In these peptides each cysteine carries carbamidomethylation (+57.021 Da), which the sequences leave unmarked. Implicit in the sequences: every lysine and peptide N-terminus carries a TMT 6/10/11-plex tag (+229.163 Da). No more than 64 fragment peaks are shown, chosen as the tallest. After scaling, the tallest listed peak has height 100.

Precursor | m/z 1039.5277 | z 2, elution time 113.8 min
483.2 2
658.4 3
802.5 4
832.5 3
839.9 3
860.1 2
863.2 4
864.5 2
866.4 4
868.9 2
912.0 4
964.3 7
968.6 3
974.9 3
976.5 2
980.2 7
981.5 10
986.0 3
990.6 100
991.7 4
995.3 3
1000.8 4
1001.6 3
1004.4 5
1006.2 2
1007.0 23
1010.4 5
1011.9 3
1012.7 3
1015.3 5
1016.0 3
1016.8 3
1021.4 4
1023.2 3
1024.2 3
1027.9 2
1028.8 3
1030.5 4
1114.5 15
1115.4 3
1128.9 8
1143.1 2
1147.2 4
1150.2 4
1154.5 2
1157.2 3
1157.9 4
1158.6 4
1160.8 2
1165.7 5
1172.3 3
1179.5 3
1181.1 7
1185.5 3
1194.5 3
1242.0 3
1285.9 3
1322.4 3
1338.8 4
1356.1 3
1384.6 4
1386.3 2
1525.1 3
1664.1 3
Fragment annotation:
mz,ion
802.5,y8
1114.5,y11
1384.6,y14
964.3,b7
483.2,b3-H3PO4
866.4,b7-H3PO4
1158.6,b9-NH3
990.6,prec-H3PO4^2
1115.4,y11 M+1
Likeliest peptide: S(ph)PSLGNVPNTPASTISAR (toss-up); SPS(ph)LGNVPNTPASTISAR (long shot)
The doubt is over which residue is modified.

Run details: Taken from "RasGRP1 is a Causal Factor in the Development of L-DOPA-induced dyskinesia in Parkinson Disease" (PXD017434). Sample organism: Mus musculus. Experimental condition: material: striatum; treatment: L-DOPA; extract: phosphopeptide enrichment (Fe-NTA). Enzyme: trypsin. The measurements used Orbitrap Fusion as the mass spectrometer and CID for fragmentation. Low-resolution MS/MS; allow 0.5 m/z on fragment masses.